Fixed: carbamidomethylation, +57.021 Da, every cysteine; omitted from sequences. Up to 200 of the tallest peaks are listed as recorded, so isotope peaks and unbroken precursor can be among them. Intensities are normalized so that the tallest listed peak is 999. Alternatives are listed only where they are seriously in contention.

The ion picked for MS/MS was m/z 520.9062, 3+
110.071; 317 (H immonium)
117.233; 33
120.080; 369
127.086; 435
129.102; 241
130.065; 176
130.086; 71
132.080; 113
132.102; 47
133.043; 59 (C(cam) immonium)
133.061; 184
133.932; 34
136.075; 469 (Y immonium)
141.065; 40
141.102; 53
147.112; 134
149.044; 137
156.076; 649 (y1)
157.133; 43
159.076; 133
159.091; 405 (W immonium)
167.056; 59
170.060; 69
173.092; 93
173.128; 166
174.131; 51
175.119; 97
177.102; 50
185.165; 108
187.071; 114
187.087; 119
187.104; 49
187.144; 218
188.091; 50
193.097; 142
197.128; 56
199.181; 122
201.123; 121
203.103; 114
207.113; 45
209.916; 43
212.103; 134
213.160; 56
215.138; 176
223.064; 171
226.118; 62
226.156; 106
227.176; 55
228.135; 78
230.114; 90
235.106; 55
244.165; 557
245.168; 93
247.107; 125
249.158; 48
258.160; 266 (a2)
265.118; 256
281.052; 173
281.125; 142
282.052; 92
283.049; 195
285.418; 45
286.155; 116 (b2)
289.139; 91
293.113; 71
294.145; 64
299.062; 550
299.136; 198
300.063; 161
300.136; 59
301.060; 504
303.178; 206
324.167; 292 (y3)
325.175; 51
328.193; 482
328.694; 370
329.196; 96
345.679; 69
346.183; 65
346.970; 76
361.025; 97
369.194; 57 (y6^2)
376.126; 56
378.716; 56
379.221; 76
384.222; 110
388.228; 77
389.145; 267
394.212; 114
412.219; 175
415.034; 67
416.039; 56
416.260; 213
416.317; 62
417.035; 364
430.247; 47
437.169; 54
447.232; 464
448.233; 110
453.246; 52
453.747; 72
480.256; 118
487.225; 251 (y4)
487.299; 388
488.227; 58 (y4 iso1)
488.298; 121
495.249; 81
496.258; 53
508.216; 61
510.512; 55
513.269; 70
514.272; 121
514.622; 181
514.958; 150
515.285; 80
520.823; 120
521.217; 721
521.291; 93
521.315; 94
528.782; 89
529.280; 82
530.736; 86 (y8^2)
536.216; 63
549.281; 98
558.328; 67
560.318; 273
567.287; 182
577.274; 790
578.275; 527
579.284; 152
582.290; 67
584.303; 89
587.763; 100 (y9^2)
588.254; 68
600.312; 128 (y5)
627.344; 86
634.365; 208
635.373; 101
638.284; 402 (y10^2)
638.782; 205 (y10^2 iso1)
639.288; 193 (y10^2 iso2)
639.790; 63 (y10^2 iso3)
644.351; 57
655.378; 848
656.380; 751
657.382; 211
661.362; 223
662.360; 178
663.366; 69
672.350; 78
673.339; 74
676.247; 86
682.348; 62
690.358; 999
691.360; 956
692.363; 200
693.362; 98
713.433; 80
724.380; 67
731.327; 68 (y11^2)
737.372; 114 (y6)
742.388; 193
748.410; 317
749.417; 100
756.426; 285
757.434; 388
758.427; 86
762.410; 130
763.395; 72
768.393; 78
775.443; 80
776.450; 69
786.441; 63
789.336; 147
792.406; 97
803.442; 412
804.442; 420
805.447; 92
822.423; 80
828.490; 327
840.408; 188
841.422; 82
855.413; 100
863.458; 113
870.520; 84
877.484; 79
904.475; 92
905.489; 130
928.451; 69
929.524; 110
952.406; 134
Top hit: VWTNCYHLYPAH
Estimated probability: 95%
Other candidates: -
Formula: C73H97N19O18S | Calculated monoisotopic mass: 1559.6980 Da | Cleavages seen: 9 of 11 | Neutral mass: 1559.697 Da | Order taken from the database: C5-Y6, P10-A11

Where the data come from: Digestion: trypsin. Fragment spectra were generated by HCD and measured on LTQ Orbitrap.